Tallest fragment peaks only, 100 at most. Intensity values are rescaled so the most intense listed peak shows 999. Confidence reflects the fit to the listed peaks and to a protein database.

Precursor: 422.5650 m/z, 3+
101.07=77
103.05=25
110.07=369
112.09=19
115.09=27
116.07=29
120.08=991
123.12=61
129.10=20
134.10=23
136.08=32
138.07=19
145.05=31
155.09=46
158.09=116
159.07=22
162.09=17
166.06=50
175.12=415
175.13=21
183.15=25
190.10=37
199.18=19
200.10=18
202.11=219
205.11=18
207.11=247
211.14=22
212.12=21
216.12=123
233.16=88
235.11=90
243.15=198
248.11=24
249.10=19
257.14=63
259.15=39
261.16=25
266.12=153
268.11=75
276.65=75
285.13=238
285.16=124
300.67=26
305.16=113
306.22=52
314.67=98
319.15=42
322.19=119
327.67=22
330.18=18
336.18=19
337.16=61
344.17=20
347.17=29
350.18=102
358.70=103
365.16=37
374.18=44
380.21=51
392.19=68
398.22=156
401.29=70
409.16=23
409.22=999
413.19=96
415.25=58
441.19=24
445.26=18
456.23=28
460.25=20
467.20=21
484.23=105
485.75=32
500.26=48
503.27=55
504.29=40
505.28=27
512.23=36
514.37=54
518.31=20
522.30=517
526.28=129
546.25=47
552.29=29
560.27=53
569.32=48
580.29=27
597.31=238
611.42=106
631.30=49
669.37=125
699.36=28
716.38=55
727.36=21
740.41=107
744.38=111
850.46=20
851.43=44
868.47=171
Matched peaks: 409.22 y3, 120.08 imm F, 522.30 y4, 175.12 y1, 110.07 imm H, 207.11 internal-SF-CO, 597.31 b5, 285.13 internal-FH, 243.15 b2-H2O, 868.47 y7, 398.22 b3, 266.12 internal-HQ, 526.28 b4, 669.37 y5, 322.19 y2, 158.09 y1-NH3, 305.16 y2-NH3, 744.38 b6, 740.41 y6, 484.23 internal-FHQA, 413.19 internal-FHQ, 235.11 internal-SF, 233.16 a2, 101.07 imm Q, 392.19 y3-NH3, 257.14 internal-FH-CO, 337.16 internal-HQA, 716.38 a6, 503.27 y8 2+, 380.21 b3-H2O, 569.32 a5, 851.43 y7-NH3, 504.29 y4-H2O, 347.17 internal-QAF, 580.29 b5-NH3, 505.28 y4-NH3, 261.16 b2, 727.36 b6-NH3, 850.46 y7-H2O, 460.25 internal-QAFI, 112.09 imm R-NH3, 200.10 internal-QA, 205.11 y3 2+
Proposed peptide: LFHQAFISFR, probability 99%
Calculated mass: 1264.6717 Da
Intensity explained: 72%
Bonds covered: 8 of 9
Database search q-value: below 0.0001
Protein: ATP-dependent RNA helicase SUPV3L1, mitochondrial (SUPV3L1, Q8IYB8)
Taxon: Homo sapiens
Neutral mass: 1264.673 Da
Order taken from the database: L1-F2

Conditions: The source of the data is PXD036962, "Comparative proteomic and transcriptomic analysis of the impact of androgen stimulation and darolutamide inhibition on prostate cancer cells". The material is from Homo sapiens. Conditions of this sample: strain: VCaP; material: prostate cancer cell line. The proteins had been digested by trypsin. Setup: Q Exactive Plus, HCD.